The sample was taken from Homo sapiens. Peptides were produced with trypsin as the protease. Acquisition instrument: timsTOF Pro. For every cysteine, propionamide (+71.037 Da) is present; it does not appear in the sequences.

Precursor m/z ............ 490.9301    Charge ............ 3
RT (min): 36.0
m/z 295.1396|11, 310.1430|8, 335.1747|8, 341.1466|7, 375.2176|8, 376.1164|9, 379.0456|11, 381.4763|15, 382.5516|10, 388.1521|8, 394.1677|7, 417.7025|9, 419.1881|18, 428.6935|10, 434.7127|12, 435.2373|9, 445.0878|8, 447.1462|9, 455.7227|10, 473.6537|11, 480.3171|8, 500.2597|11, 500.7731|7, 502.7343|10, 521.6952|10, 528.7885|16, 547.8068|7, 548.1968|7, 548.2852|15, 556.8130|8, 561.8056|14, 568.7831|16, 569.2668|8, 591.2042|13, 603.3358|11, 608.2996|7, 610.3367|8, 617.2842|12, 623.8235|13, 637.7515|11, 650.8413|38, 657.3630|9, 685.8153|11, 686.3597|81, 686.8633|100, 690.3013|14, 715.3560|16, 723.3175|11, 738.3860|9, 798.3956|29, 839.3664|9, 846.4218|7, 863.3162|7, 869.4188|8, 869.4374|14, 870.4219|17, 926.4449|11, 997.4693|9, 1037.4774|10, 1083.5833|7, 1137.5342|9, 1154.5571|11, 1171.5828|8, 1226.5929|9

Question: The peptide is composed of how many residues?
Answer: Residues: 13.

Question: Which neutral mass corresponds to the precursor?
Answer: 1469.768 Da, which is the difference m/z − 1.00728 multiplied by 3.

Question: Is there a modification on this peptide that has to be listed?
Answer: Nope.

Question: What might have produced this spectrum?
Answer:
- VAGMLQRPDQLDK 0.99

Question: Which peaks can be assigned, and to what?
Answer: 375.22 = y3 | 715.36 = y6 | 500.26 = y8²⁺ | 556.81 = y9²⁺ | 650.84 = y11²⁺ | 686.36 = y12²⁺ | 547.81 = y9-H2O²⁺ | 548.29 = y9-NH3²⁺ | 341.15 = internal PDQ | 686.86 = y12²⁺ 13C

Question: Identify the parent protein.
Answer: Exocyst complex component 3 (EXOC3, O60645), residues 16 to 28.